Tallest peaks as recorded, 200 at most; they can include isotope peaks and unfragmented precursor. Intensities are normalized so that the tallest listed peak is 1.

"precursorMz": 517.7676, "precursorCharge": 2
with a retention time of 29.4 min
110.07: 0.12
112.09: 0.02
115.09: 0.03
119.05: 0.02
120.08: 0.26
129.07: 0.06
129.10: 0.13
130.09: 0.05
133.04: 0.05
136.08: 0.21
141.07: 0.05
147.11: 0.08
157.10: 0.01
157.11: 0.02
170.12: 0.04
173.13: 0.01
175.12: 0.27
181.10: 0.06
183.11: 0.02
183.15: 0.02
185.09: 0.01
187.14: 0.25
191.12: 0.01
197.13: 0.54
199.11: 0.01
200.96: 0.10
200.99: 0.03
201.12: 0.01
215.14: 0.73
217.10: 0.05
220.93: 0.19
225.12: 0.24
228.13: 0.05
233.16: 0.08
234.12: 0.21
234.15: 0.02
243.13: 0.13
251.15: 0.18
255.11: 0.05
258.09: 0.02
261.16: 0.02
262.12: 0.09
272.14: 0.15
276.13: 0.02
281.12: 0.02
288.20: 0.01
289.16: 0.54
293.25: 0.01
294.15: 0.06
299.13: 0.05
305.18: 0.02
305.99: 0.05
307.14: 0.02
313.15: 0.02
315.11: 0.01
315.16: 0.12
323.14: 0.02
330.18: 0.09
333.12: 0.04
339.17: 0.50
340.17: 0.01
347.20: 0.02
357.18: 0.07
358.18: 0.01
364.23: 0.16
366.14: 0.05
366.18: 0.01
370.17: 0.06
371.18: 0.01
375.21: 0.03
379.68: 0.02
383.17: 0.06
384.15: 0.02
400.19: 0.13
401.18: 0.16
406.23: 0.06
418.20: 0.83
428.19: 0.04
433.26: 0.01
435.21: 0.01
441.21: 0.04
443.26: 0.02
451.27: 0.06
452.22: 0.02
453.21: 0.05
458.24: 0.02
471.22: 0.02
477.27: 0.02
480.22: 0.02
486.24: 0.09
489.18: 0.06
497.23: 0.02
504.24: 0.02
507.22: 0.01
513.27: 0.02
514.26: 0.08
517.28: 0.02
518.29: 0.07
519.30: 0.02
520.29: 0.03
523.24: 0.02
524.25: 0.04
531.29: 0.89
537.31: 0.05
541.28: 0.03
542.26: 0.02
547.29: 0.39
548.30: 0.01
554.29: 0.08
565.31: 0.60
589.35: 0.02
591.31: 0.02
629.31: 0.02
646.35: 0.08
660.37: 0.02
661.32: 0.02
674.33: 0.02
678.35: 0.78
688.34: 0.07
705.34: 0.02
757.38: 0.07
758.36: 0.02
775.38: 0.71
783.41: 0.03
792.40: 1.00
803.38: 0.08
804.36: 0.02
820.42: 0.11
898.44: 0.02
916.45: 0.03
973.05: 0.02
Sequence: ELNFIENR
Confidence: 0.99
Other possibilities: -
Mods: none | Molecular formula: C45H71N13O15 | Calculated mass: 1033.5193 Da | Precursor mass error: +1.3 ppm | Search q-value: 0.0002 | Source protein: UDP-glucuronosyltransferase 2C1 (725997, A0A7M7IG02) | Species: Apis mellifera
Interpreted peaks: imm. R-NH3 112.09, imm. F 120.08, y(1)-H2O+ 157.11, y(1)+ 175.12, a(2)+ 215.14, b(2)-H2O+ 225.12, int. LN 228.13, int. FI-CO 233.16, int. NF-CO 234.12, b(2)+ 243.13, int. FI 261.16, int. NF 262.12, y(2)-NH3+ 272.14, y(2)+ 289.16, b(3)-H2O+ 339.17, b(3)-H2O+ iso1 340.17, b(3)+ 357.18, y(3)-H2O+ 400.19, y(3)-NH3+ 401.18, y(3)+ 418.20, b(4)-H2O+ 486.24, b(4)+ 504.24, y(4)-H2O+ 513.27, y(4)-NH3+ 514.26, y(4)+ 531.29, y(5)-NH3+ 661.32, y(5)+ 678.35, y(6)+ 792.40
Probable second peptide in the scan: LHLSNPLPSNATASK/3 at m/z 517.28, with y(1)+ 147.11, y(2)+ 234.15, b(2)+ 251.15, y(3)+ 305.18, b(3)+ 364.23, y(4)+ 406.23, b(4)+ 451.27, y(5)+ 477.27, b(5)+ 565.31, y(6)+ 591.31

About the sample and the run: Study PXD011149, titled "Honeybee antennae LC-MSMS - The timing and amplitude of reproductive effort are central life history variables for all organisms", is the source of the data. Derived from Apis mellifera. The study asks why honey bees selected for royal jelly production raise far more queens, focusing on sensory differences in nurse bees. Antennal proteomes of nurse bees from unselected Italian bees and royal jelly bees (3 colonies each) were compared by label-free quantification. Proteins were digested with trypsin. Mass spectrometer: Q Exactive.